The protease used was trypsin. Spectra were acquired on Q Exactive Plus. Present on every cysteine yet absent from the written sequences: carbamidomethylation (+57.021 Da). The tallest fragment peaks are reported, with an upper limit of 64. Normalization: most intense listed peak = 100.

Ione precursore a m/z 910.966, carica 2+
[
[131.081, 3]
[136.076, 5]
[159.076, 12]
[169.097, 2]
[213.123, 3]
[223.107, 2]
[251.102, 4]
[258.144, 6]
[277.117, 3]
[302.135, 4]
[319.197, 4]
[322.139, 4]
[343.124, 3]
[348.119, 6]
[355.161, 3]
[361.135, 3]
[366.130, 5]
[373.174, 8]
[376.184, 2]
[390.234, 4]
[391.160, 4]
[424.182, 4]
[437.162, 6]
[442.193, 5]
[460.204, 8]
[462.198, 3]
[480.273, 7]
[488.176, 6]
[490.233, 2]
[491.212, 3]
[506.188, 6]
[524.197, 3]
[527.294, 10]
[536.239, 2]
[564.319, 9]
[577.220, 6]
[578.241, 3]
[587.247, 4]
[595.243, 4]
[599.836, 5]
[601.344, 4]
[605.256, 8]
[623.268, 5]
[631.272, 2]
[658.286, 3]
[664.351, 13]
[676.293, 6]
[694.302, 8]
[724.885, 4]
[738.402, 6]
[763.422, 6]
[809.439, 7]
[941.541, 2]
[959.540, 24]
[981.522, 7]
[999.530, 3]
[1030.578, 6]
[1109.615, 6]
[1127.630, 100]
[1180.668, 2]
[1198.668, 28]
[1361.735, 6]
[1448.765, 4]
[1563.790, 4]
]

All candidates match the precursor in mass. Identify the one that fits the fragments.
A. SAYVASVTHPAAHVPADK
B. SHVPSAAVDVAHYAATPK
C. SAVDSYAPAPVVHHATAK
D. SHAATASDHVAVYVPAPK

C fits best.

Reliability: 99%
Ion assignments: 319.20 is y3, 390.23 is y4, 527.29 is y5, 664.35 is y6, 763.42 is y7, 959.54 is y9, 480.27 is y9++, 1030.58 is y10, 1127.63 is y11, 564.32 is y11++, 1198.67 is y12, 599.84 is y12++, 1361.74 is y13, 1448.77 is y14, 724.89 is y14++, 1563.79 is y15, 159.08 is b2, 258.14 is b3, 373.17 is b4, 460.20 is b5, 623.27 is b6, 694.30 is b7, 1109.62 is y11-H2O, 1180.67 is y12-H2O, 355.16 is b4-H2O, 442.19 is b5-H2O, 605.26 is b6-H2O, 676.29 is b7-H2O, 131.08 is a2, 169.10 is internal AP, 223.11 is internal SY-CO, 251.10 is internal SY, 302.14 is internal VDS, 322.14 is internal SYA, 348.12 is internal DSY-H2O, 366.13 is internal DSY, 601.34 is internal PAPVVH, 136.08 is Imm-Y